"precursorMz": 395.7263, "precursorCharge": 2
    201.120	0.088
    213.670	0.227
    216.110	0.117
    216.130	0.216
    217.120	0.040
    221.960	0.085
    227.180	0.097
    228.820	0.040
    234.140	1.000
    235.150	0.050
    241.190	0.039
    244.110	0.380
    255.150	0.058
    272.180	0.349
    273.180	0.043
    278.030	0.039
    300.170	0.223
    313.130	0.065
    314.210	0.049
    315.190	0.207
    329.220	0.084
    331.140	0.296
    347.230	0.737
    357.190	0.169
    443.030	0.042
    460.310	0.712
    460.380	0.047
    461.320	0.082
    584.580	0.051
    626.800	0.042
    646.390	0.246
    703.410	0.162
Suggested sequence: SGWILSK [almost certain]
Modified residues: none | Calculated monoisotopic mass: 789.4385 Da | Mass error: -0.6 ppm | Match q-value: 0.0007 | Taxon: Rattus norvegicus | Neutral mass: 789.438 Da | Order taken from the database: L5-K7
Annotation: 347.23 (y3), 460.31 (y4), 331.14 (b3), 646.39 (y5), 300.17 (int WI), 216.13 (y2-H2O), 315.19 (y5-NH3(2+)), 357.19 (int GWI), 703.41 (y6), 329.22 (y3-H2O), 313.13 (b3-H2O), 217.12 (y2-NH3)

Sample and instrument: The sample is from Rattus norvegicus. Proteins were proteolysed with trypsin. The measurements were made on Q Exactive HF-X.